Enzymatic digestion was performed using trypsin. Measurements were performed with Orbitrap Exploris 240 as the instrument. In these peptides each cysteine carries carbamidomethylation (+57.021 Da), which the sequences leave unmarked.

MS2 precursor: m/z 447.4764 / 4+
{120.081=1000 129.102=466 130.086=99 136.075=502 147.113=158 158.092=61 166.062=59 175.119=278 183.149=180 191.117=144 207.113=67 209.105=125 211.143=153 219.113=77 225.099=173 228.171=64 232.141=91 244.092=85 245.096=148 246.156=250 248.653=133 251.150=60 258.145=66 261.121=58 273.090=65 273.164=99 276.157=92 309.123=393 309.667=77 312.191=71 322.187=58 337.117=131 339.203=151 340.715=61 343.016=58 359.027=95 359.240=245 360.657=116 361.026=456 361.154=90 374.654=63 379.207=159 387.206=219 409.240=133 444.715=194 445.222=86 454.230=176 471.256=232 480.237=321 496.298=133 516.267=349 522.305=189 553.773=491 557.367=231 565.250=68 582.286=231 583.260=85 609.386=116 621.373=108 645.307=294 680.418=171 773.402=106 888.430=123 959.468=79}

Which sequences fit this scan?
PLQDQVFADKEHFGR - near certain, 99%

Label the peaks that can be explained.
m/z 120.08: immonium F
m/z 553.77: y9^2
m/z 516.27: y4
m/z 480.24: y8^2
m/z 645.31: y5
m/z 175.12: y1
m/z 582.29: b5
m/z 387.21: y6^2
m/z 444.72: y7^2
m/z 183.15: a2
m/z 454.23: b4
m/z 379.21: y3
m/z 211.14: b2
m/z 339.20: b3
m/z 191.12: int(FA-CO)
m/z 888.43: y7
m/z 773.40: y6
m/z 232.14: y2
m/z 445.22: y11^3
m/z 244.09: int(QD)
m/z 959.47: y8
m/z 219.11: int(FA)
m/z 258.15: int(KE)
m/z 158.09: y1-NH3

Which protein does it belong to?
Propionyl CoA carboxylase beta subunit (lpg1827, Q5ZUH1, Legionella pneumophila), residues 151 to 165.

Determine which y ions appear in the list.
y1, y2, y3, y4, y5, y6, y7, y8, y9 and y11.

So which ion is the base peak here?
The ion immonium F accounts for m/z 120.081: the immonium ion of phenylalanine.

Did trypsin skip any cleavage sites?
n = 1; after K10.